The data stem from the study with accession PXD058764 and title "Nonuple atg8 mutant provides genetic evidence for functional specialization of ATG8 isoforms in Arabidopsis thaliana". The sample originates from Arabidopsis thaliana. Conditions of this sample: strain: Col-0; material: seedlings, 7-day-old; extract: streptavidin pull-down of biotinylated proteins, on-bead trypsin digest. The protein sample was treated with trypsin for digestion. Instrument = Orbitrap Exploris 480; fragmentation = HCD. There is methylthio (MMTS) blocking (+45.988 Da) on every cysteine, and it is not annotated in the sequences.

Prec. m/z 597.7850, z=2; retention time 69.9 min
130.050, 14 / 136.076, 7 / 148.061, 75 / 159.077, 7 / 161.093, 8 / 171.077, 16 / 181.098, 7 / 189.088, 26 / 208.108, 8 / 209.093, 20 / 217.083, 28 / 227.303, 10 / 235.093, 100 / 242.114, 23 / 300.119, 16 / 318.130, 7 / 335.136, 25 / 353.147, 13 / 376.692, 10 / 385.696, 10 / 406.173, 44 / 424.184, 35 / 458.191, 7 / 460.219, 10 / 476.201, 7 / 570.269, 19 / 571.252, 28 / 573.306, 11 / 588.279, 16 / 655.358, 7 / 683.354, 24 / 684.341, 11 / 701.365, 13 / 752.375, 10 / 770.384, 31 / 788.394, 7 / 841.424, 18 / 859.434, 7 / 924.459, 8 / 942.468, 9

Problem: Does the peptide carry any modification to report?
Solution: No, nothing to report.

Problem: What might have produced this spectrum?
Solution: QPGSAFISATSE (prob. 0.99)

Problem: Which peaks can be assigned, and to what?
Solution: 130.05 -> y1-H2O+, 148.06 -> y1+, 159.08 -> internal SA, 161.09 -> internal TS-CO, 171.08 -> internal TS-H2O, 189.09 -> internal TS, 208.11 -> b2-H2O+, 209.09 -> b2-NH3+, 217.08 -> y2-H2O+, 235.09 -> y2+, 242.11 -> internal PGS, 318.13 -> y3-H2O+, 353.15 -> b4-NH3+, 424.18 -> b5-NH3+, 460.22 -> internal PGSAF, 476.20 -> y5-H2O+, 570.27 -> b6-H2O+, 571.25 -> b6-NH3+, 573.31 -> internal PGSAFI, 588.28 -> b6+, 683.35 -> b7-H2O+, 684.34 -> b7-NH3+, 701.37 -> b7+, 770.38 -> b8-H2O+, 788.39 -> b8+, 841.42 -> b9-H2O+, 859.43 -> b9+, 942.47 -> b10-H2O+

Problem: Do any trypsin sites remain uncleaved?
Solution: Missed sites: 0.

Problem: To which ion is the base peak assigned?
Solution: Peak at m/z 235.093, assigned y2+: the last 2 residues (SE), charge 1+.

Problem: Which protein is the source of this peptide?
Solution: Large ribosomal subunit protein uL16x (RPL10C, Q93W22), residues 210 to 221; it is shared, with other genes numbering 1.